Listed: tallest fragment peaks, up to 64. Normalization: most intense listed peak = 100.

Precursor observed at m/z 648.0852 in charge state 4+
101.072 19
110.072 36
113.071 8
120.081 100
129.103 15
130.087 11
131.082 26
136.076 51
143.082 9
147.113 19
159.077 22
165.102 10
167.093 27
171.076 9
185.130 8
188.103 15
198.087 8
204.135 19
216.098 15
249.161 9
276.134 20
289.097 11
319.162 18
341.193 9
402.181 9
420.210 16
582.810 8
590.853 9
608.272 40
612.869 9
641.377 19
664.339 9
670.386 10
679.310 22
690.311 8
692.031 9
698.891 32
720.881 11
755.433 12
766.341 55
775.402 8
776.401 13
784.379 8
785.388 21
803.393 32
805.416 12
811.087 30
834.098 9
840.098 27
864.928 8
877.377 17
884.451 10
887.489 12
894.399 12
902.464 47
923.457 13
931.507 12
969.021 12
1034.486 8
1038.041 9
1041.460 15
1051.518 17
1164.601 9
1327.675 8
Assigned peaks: 147.113 [y1 +K], 341.193 [y2 +H[+57.0215]], 590.853 [y10^2+], 641.377 [y11^2+ +T], 698.891 [y12^2+ +D], 755.433 [y13^2+ +L], 887.489 [y15^2+ +TY], 969.021 [y16^2+ +Y], 692.031 [y17^3+ +H], 811.087 [y20^3+ +DEL], 840.098 [y21^3+ +S], 159.077 [b2 +AS], 129.103 [y1-H2O], 130.087 [y1-NH3], 131.082 [a2], 402.181 [int HYT], 110.072 [imm(H)], 120.081 [imm(F)], 136.076 [imm(Y)]
Possible identities:
1. ASDELHYTYLDTFGRPVIVAH[+57.0215]K - 75%
2. another sequence or form - 25%
Observed mass: 2588.312 Da

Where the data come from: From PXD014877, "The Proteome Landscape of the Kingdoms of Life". Sample conditions: organism: Gallus gallus; fraction: high-pH fraction 7. Peptides were generated by digestion with trypsin. Spectra from Q Exactive, fragmentation method HCD.